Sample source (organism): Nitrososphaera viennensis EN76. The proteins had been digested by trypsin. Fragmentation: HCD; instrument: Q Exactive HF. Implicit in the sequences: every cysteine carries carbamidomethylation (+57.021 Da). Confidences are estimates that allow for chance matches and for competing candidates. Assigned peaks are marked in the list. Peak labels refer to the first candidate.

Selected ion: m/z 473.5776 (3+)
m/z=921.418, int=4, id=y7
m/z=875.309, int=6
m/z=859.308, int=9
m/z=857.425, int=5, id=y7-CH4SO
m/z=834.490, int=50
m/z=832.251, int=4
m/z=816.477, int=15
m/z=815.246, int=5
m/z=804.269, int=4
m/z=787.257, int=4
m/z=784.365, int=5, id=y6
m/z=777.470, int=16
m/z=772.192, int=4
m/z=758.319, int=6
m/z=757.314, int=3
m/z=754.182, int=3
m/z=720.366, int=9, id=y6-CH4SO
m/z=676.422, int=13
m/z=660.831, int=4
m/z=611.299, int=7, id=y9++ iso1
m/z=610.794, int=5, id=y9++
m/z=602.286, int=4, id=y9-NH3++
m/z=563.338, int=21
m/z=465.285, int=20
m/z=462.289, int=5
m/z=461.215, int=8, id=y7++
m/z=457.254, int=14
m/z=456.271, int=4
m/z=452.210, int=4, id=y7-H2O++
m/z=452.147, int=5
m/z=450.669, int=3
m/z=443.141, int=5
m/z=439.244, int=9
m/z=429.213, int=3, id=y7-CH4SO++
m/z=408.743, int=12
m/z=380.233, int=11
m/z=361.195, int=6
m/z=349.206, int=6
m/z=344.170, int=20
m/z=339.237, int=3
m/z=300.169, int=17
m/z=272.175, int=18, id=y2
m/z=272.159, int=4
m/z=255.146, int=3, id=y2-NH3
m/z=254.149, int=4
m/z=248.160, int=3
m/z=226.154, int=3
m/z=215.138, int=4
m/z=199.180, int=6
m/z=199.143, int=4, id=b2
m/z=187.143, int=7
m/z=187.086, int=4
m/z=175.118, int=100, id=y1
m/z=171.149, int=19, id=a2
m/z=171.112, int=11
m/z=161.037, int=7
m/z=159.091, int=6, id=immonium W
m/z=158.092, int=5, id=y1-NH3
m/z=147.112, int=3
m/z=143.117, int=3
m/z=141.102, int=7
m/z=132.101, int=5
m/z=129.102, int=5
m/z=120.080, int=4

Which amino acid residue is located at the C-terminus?
Arginine, i.e. R.

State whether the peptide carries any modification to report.
Yes, the peptide bears oxidation on M7.

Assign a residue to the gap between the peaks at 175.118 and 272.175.
They sit 97.057 apart, and that matches proline (P) (residue mass 97.053).

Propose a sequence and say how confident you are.
VVWIHTM[+15.9949]YTPR (confidence 95%)

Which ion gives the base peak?
m/z 175.118 is labelled y1, which refers to the last residue (R), charge 1+.